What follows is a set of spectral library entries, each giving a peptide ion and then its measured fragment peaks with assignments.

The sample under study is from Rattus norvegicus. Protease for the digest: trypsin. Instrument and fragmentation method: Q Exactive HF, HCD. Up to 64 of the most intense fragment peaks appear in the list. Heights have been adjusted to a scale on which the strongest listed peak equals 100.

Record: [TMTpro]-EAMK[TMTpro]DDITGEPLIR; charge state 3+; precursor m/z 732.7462
136.0759 5
141.1024 5
156.1133 5
158.0926 9 y1-NH3
169.0974 7
175.1192 66 y1
183.1495 13 int(PL-CO)
210.4233 4
211.1443 24 int(PL)
230.1705 28
232.1772 4
233.1805 12
271.1766 12 y2-NH3
288.2032 7 y2
299.6853 4
305.2145 19 tag ion
307.7010 15
312.6931 8
321.6985 48
324.2285 5 int(PLI)
357.2170 41
374.2149 14
388.2880 7
392.7539 6
404.2834 8
406.2625 8 a1
406.7513 9
407.2527 12
418.2988 4
434.2574 27 b1
451.3204 9
481.3138 25 y4-NH3
487.3205 6
498.3061 7
498.3402 100 y4
505.2953 15 b2
505.3307 20
534.8231 4 b4 2+
560.3159 5
592.3362 6 b5 2+
636.3355 8 b3
642.3907 6
649.8498 27 b6 2+
684.4047 11 y6
706.3923 5 b7 2+
713.4277 4
785.4567 13 y7
849.9477 10 b10 2+
881.9898 5 y13 2+
898.5366 55 y8
1013.5641 36 y9
1018.0472 5
1018.5464 8
1020.0521 6
1081.5078 4
1082.5104 12
1083.5133 16
1128.5911 9 y10
1138.5557 4
1873.9485 6
1875.9463 10
1881.9677 7
1883.9762 9
1885.9824 9
Conf.: confident

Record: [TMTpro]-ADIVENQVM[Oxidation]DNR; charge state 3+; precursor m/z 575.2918
120.0810 2
136.0757 4
158.0925 3 y1-NH3
175.1190 11 y1
181.0608 2
183.1127 2
199.0713 2
201.1233 2 int(DI-CO)
209.0556 3
209.9991 2
222.1505 3
226.0821 11 int(EN-H2O)
229.1183 3 int(DI)
229.1292 2
230.1701 4
233.1802 2
243.1087 4 int(NQ)
244.0926 2 int(EN)
255.1085 3
272.1351 9 y2-NH3
273.1437 1
279.1451 2
280.1289 2
289.1615 44 y2
295.6844 3
305.2141 5 tag ion
337.1138 3
348.2563 2 a1
354.1404 2
376.2512 7 b1
391.1607 4
404.1886 6 y3
408.1876 2
409.1712 1
418.2989 1
419.2915 1
433.2727 4
451.3196 5
460.2019 2
470.1994 2
487.2258 13 y4-CH4SO
490.2752 6
491.2780 100 b2
497.2101 2
522.3570 3
551.2239 9 y4
586.2941 14 y5-CH4SO
596.2781 2
596.3359 2
603.3585 3
604.3622 60 b3
650.2925 6 y5
675.4354 3 a4
697.3259 5
703.4307 18 b4
714.3527 4 y6-CH4SO
725.3787 4
811.3690 3
828.3958 8 y7-CH4SO
832.4730 5 b5
838.4629 2
939.4263 2
940.4111 4
957.4380 6 y8-CH4SO
Conf.: confident

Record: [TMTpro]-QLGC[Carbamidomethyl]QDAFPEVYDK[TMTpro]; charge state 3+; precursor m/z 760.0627
120.0811 63 Imm-F
136.0759 20 Imm-Y
158.0927 5
175.1191 14
181.0973 5
183.1494 19
199.1079 41 int(PE-CO)
201.1236 6
211.1443 15
218.0595 8 int(GC[Carbamidomethyl])
227.0664 8
227.1027 96 int(PE)
230.1703 24
233.1805 10
244.0929 20 int(QD)
273.6822 8
282.1814 10
289.0966 7 int(C[Carbamidomethyl]Q)
302.1928 13
305.2144 32 tag ion
310.7061 11
323.2251 12
326.1711 25 int(PEV)
376.2515 12
376.2881 6
387.0972 9
388.2881 14
401.2434 6
404.1234 12 int(C[Carbamidomethyl]QD)
404.2832 12
405.2780 12 a1
433.2732 100 b1
451.3201 80 y1
461.1452 7 int(GC[Carbamidomethyl]QD)
489.3364 8
503.7515 10
518.3627 9 a2
546.3576 60 b2
548.3740 7
566.3474 43 y2
574.2290 6
576.2742 12
590.3472 9
590.3831 6
603.3791 63 b3
634.3484 7
647.3691 31
672.4009 7
691.3020 7
703.4306 9
703.4672 6
729.4109 44 y3
732.4581 13
735.4154 10 a4
763.4095 26 b4
774.4684 7
801.4800 7
828.4791 20 y4
891.4695 5 b5
948.4025 7
1006.4957 37 b6
1054.5752 17 y6
1077.5326 23 b7
1166.4752 6
Conf.: confident

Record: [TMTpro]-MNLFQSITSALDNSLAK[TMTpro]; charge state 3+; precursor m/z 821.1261
120.0809 100 Imm-F
136.0756 3
159.0916 3
171.0763 6
173.1284 6 int(SI-CO)
177.1021 10
185.1284 4 int(AL)
198.0872 15 int(QS-H2O)
201.1233 5 int(SI)
202.0820 4 int(NS)
205.0970 6
216.0977 9 int(QS)
227.1024 20
230.1700 11
233.1800 3
242.1132 5
276.1339 9 int(FQ)
277.1179 6
284.1600 4 int(SIT-H2O)
299.0983 4
302.1707 4 int(SIT)
305.2140 10 tag ion
318.1446 3
323.7080 7
332.1942 6
345.1552 6
365.2266 13
374.2317 4
388.2874 5
405.7281 9
422.2480 10
434.2567 14
436.2545 9 b1
451.3194 42 y1
469.7577 4
504.2683 18
504.7876 19
513.2739 13
521.3538 3
522.3567 44 y2
547.3408 26
550.2974 29 b2
620.3397 4
635.3875 11 a3
635.4406 13 y3
646.4091 30
651.3782 4
662.3783 5 y10 2+
663.3813 65 b3
722.4726 7 y4
729.4460 8
747.4566 11
782.4555 6 a4
810.4498 40 b4
827.4760 3
836.5151 5 y5
843.4886 6
861.4993 42
938.5082 18 b5
951.5423 5 y6
980.5731 5
1007.5294 21 b6-H2O
1008.5728 18
1025.5404 13 b6
Conf.: confident